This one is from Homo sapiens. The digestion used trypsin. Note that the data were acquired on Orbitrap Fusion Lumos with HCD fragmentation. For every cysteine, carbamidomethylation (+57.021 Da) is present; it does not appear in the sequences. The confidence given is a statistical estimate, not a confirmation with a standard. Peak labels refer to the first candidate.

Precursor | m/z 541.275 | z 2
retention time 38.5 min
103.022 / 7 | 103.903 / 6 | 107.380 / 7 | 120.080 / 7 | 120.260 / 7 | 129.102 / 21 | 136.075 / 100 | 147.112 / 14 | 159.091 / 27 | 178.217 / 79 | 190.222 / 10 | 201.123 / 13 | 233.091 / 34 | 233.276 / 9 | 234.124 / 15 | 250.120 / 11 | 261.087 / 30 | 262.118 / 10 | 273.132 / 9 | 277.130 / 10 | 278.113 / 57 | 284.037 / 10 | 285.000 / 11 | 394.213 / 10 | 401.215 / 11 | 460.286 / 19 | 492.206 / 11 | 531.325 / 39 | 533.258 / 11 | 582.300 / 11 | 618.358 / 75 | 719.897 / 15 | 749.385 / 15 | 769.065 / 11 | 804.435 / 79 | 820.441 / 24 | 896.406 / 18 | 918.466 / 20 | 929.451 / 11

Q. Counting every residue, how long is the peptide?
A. It has 8 residues.

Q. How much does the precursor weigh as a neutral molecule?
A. A neutral mass of 1080.535 Da follows from (m/z − 1.00728) × 2.

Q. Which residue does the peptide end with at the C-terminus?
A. That is lysine (K).

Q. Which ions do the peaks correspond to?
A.
  147.11 y1 +K
  460.29 y3 +K(gg)A
  531.33 y4 +A
  618.36 y5 +S
  804.44 y6 +W
  918.47 y7 +N
  278.11 b2 +YN
  129.10 y1-H2O
  201.12 y2-NH3
  394.21 y6-NH3++
  261.09 b2-NH3
  250.12 a2
  401.22 internal SAK(gg)
  136.08 immonium Y
  159.09 immonium W

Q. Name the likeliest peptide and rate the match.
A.
  YNWSAK(gg)AK (0.99)